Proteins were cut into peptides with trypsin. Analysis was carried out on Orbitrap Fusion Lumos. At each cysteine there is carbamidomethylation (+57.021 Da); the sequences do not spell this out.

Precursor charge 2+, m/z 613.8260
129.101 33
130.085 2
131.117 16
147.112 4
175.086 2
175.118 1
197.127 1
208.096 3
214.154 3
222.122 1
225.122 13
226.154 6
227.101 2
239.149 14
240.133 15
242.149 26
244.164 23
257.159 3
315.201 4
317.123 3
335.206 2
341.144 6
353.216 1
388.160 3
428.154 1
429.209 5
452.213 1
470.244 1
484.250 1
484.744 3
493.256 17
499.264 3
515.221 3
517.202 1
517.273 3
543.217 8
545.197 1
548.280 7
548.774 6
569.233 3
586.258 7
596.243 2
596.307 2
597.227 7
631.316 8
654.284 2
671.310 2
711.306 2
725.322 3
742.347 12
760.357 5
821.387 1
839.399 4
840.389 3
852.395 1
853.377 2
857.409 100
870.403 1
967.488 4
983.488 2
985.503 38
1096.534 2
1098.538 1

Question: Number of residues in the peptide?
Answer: It contains 10 residues.

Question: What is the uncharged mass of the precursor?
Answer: Evaluating 2 × (m/z − 1.00728) gives 1225.637 Da.

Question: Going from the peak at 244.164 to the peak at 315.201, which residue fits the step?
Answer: The gap amounts to 71.037; the matching residue is alanine (A) at residue mass 71.037.

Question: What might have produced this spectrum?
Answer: IQKPENW(+15.99)APK
Conf.: probable

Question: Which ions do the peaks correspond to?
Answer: {"y1-H2O": 129.101, "y1-NH3": 130.085, "y1": 147.112, "a2": 214.154, "b2-NH3": 225.122, "y2-H2O": 226.154, "int(PE)": 227.101, "b2": 242.149, "y2": 244.164, "int(QK)": 257.159, "y3": 315.201, "int(NW(+15.99))": 317.123, "int(PEN)": 341.144, "b3-NH3": 353.216, "int(NW(+15.99)A)": 388.160, "y7++": 429.209, "y8-H2O++": 484.250, "y8-NH3++": 484.744, "y8++": 493.256, "y4-H2O": 499.264, "int(ENW(+15.99)A)": 517.202, "y4": 517.273, "int(PENW(+15.99))": 543.217, "y9-H2O++": 548.280, "y9-NH3++": 548.774, "y5": 631.316, "int(PENW(+15.99)AP)": 711.306, "y6-H2O": 742.347, "y6": 760.357, "y7-H2O": 839.399, "y7-NH3": 840.389, "y7": 857.409, "y8-H2O": 967.488, "b8": 983.488, "y8": 985.503, "y9-NH3": 1096.534}

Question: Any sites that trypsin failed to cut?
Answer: Zero missed sites.

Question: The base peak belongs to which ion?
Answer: The ion observed at m/z 857.409 is y7. It represents the last 7 residues (PENWAPK), charge 1+.

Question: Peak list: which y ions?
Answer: y1, y2, y3, y4, y5, y6, y7 and y8.

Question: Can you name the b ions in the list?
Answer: b2 and b8.